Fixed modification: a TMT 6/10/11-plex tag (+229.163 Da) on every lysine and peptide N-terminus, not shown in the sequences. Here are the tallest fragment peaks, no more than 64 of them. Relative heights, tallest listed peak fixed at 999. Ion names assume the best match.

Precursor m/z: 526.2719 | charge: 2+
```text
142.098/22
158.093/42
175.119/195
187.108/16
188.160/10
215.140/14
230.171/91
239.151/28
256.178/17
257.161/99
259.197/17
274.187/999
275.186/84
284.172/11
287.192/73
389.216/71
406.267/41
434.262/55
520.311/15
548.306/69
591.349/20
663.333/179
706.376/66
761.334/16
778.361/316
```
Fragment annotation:
y(1)-NH3	158.093
y(1)	175.119
tag ion	230.171
y(2)-H2O	256.178
y(2)-NH3	257.161
a(1)	259.197
y(2)	274.187
b(1)	287.192
y(3)	389.216
a(2)	406.267
b(2)	434.262
a(3)	520.311
b(3)	548.306
b(4)	663.333
b(5)-NH3	761.334
b(5)	778.361
Match: GFNDDVR
Est. probability: 99%
Elemental formula: C42[13C]4H71N12[15N]O15 | Share of listed intensity explained: 89% | Backbone bonds with an ion: 6 of 6 | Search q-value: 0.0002 | Measured neutral mass: 1050.529 Da

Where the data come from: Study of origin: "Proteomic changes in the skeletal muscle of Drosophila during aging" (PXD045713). Origin (species): Drosophila melanogaster. Experimental condition: run type: fraction series; strain: w1118; material: thorax (skeletal muscle), male; mixed conditions: age 1 week and 8 weeks; fraction: 5. The protein sample was treated with trypsin for digestion. Tandem mass spectra were obtained on Orbitrap Fusion by means of HCD fragmentation.